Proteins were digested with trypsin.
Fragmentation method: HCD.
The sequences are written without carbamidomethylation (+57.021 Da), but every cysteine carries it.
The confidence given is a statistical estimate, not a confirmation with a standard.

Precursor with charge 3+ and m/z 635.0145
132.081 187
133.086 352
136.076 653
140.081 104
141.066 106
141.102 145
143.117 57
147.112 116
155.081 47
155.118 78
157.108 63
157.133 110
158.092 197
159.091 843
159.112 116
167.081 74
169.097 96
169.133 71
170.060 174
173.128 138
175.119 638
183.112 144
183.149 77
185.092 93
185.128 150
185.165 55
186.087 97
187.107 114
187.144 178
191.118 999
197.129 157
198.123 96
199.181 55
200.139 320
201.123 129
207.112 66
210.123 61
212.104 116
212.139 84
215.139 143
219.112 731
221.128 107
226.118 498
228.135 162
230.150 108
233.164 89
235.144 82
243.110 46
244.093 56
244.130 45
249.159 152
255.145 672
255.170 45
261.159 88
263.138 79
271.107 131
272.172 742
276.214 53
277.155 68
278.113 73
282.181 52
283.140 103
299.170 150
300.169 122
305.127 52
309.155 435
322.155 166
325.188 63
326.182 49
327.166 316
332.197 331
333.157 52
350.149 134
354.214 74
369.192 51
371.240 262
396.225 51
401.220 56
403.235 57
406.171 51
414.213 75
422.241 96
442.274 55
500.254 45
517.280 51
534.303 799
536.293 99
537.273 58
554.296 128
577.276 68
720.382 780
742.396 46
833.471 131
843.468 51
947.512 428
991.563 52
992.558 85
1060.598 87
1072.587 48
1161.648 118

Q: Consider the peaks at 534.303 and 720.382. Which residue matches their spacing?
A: The residue mass of tryptophan (W) is 186.079, which matches the gap of 186.079.

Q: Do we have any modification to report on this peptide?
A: No reportable modification.

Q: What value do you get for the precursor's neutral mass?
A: 1902.022 Da, found by subtracting 1.00728 from the m/z and multiplying the difference by 3.

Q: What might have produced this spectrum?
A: AFLANPQTINIWYVPR
Reliability: 99%
Alternative assignments: none in contention

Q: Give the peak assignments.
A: 136.076 imm. Y; 157.108 y1-H2O+; 157.133 LA-CO internal; 158.092 y1-NH3+; 159.091 imm. W; 169.133 VP-CO internal; 175.119 y1+; 185.128 LA internal; 186.087 AN internal; 187.144 TI-CO internal; 191.118 a2+; 197.129 VP internal; 198.123 PQ-CO internal; 200.139 IN-CO internal; 212.104 NP internal; 215.139 TI internal; 219.112 b2+; 226.118 PQ internal; 228.135 IN internal; 233.164 FL-CO internal; 235.144 YV-CO internal; 255.145 y2-NH3+; 261.159 FL internal; 263.138 YV internal; 272.172 y2+; 283.140 ANP internal; 299.170 LAN internal; 300.169 IW internal; 309.155 PQT-H2O internal; 322.155 WY-CO internal; 327.166 PQT internal; 332.197 b3+; 350.149 WY internal; 354.214 y3-NH3+; 371.240 y3+; 396.225 LANP internal; 403.235 b4+; 414.213 NIW internal; 500.254 b5-NH3+; 517.280 b5+; 534.303 y4+; 554.296 PQTIN internal; 577.276 NIWY internal; 720.382 y5+; 742.396 b7+; 833.471 y6+; 947.512 y7+; 1060.598 y8+; 1161.648 y9+

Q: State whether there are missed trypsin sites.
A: None were missed.